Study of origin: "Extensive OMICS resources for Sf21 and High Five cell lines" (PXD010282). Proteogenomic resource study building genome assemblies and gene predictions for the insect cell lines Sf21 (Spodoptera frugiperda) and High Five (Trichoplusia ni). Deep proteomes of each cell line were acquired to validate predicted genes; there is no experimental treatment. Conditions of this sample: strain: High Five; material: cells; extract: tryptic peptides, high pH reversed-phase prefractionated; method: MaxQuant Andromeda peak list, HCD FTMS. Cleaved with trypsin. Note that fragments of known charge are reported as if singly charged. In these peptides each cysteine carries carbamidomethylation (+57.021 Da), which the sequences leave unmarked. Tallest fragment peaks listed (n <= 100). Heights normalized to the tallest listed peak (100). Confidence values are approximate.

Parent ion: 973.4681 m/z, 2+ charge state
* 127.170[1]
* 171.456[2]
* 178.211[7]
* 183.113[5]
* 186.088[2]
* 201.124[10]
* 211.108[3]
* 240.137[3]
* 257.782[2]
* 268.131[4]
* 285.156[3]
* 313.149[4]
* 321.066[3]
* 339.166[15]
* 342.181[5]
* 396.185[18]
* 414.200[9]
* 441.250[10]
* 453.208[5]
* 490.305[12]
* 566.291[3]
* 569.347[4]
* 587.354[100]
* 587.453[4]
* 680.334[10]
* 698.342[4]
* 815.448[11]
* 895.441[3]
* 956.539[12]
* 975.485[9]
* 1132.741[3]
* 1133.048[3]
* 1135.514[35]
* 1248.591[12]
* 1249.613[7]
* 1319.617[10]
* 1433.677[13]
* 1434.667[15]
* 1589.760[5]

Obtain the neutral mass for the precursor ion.
Multiplying (m/z − 1.00728) by 2 gives a neutral mass of 1944.922 Da.

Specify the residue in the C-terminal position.
Lysine, i.e. K.

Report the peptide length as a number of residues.
Its length is 17 residues.

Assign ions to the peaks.
490.305 y4, 587.354 y5, 815.448 y7, 975.485 y8, 1135.514 y9, 1248.591 y10, 1319.617 y11, 1433.677 y12, 1589.760 y14, 414.200 b4, 698.342 b7, 211.108 b2-H2O, 339.166 b3-H2O, 396.185 b4-H2O, 680.334 b7-H2O, 201.124 a2, 186.088 internal QG, 285.156 internal VQG, 321.066 internal CC, 342.181 internal PPF, 441.250 internal PPFV

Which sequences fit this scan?
EVQGVNAICCPMPPFVK
Estimated probability: 99%

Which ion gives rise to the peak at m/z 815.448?
m/z 815.448 is due to y7, that is, the last 7 residues (PMPPFVK), charge 1+.